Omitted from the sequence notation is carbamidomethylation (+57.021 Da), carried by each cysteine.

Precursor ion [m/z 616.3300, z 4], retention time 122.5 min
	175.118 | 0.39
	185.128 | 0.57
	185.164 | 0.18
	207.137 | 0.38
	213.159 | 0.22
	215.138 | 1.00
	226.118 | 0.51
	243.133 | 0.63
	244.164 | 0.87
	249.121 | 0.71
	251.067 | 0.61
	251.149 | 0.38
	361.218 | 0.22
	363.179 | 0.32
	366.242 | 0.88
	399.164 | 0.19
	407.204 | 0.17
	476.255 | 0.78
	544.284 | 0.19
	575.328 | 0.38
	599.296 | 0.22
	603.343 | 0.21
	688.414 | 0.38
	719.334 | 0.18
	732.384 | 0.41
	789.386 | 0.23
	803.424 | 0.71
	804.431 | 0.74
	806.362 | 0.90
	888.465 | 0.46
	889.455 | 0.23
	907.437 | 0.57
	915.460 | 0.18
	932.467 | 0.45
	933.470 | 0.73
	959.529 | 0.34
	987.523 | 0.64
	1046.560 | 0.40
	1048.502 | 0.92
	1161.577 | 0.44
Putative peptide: IEDGVPQHLVLVLGGKSQDDVSR selected as M+1
Confidence: fairly high
Calculated monoisotopic mass: 2460.2973 Da; Bonds covered: 7 of 22; Protein's organism: Homo sapiens; Observed mass: 2461.291 Da (M+1 peak); Order taken from the database: I1-E2, D3-V12, G14-K16, Q18-D20, V21-S22
Peak annotations: y1 175.118 | y3 361.218 | y6 719.334 | y7 806.362 | y10 1048.502 | y11 1161.577 | b2 243.133 | a2 215.138 | internal PQH 363.179 | internal PQHLV 575.328 | internal PQHLVL 688.414

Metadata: Source organism: Homo sapiens. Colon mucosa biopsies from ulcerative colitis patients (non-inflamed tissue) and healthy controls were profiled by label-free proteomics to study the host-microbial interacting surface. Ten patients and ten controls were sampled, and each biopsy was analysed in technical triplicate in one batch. The sample was digested using trypsin. Method used for fragmentation: HCD.